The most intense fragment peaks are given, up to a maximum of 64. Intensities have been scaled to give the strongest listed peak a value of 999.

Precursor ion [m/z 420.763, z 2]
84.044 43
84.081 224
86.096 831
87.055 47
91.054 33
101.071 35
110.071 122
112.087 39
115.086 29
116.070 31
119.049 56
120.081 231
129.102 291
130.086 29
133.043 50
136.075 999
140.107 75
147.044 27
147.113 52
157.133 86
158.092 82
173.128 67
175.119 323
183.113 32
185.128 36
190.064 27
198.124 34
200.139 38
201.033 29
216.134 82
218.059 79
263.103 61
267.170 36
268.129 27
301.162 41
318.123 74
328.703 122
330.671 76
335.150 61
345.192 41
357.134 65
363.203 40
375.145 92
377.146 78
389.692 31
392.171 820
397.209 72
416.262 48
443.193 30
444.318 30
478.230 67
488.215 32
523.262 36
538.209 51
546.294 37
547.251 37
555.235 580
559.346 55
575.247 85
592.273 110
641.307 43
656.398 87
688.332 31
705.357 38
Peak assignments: 84.08 is Imm-K-NH3 | 86.10 is Imm-L/I | 129.10 is y1-H2O | 130.09 is y1-NH3 | 147.11 is y1 | 157.13 is a2 | 185.13 is b2 | 328.70 is y5++ | 397.21 is b4 | 444.32 is y3 | 559.35 is y4 | 656.40 is y5
First choice: LAPDK(prop)LK
Chance of being right: 45%
Other possibilities: another sequence or form - 55%
Precursor neutral mass: 839.511 Da

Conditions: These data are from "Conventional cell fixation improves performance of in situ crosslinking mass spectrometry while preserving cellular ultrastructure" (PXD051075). Organisms in this study: Escherichia coli and Homo sapiens. Conditions of this sample: strain: A549; material: cells; treatment: 4% formaldehyde fixation; dose: 1 mM labeling reagent; time: 30 min labeling; medium: Ham's F-12K with 10% FBS. Protease: trypsin. Peptides were fragmented with HCD and the spectra were recorded on Orbitrap Eclipse.